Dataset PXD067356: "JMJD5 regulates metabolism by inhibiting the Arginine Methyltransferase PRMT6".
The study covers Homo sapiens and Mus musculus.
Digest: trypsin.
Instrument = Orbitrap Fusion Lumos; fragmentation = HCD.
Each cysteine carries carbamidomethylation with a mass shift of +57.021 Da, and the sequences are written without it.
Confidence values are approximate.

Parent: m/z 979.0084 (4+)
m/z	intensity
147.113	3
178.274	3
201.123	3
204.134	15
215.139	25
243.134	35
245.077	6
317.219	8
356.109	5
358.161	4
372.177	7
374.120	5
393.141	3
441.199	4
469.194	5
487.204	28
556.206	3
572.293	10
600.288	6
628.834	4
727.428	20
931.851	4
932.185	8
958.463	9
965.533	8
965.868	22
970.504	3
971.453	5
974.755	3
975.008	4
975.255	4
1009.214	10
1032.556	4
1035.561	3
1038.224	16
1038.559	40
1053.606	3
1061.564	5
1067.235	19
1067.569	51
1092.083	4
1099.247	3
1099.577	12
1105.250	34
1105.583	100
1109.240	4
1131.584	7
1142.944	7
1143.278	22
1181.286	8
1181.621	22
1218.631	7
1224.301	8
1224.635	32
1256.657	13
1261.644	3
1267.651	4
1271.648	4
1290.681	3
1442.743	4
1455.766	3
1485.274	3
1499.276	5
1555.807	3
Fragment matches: 147.11 (y1) | 204.13 (y2) | 317.22 (y3) | 1131.58 (y11) | 1053.61 (y20(2+)) | 931.85 (y27(3+)) | 965.53 (y28(3+)) | 1009.21 (y29(3+)) | 1038.22 (y30(3+)) | 1067.24 (y31(3+)) | 1105.25 (y32(3+)) | 1142.94 (y33(3+)) | 1181.29 (y34(3+)) | 1224.30 (y35(3+)) | 243.13 (b2) | 372.18 (b3) | 487.20 (b4) | 600.29 (b5) | 469.19 (b4-H2O) | 215.14 (a2) | 572.29 (a5) | 974.76 (prec-NH3(4+)) | 356.11 (int(EED-H2O)) | 358.16 (int(EDI)) | 374.12 (int(EED)) | 932.19 (y27(3+) iso1) | 965.87 (y28(3+) iso1) | 975.01 (prec-NH3(4+) iso1) | 975.26 (prec-NH3(4+) iso2) | 1038.56 (y30(3+) iso1) | 1067.57 (y31(3+) iso1) | 1105.58 (y32(3+) iso1) | 1143.28 (y33(3+) iso1) | 1181.62 (y34(3+) iso1) | 1224.64 (y35(3+) iso1)
Likeliest peptide: LEEDINSSMTNSTAASRPPVTLRLVVPATQCGSLIGK (very likely)
Monoisotopic mass: 3912.0085 Da
Precursor error: -1.0 ppm
Matched intensity: 80%
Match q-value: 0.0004
Protein: Poly(rC)-binding protein 1 (PCBP1, Q15365)
Residues: 79-115
Protein's organism: Homo sapiens
Order taken from the database: L1-E2, N11-R17, P18-V26, P27-L34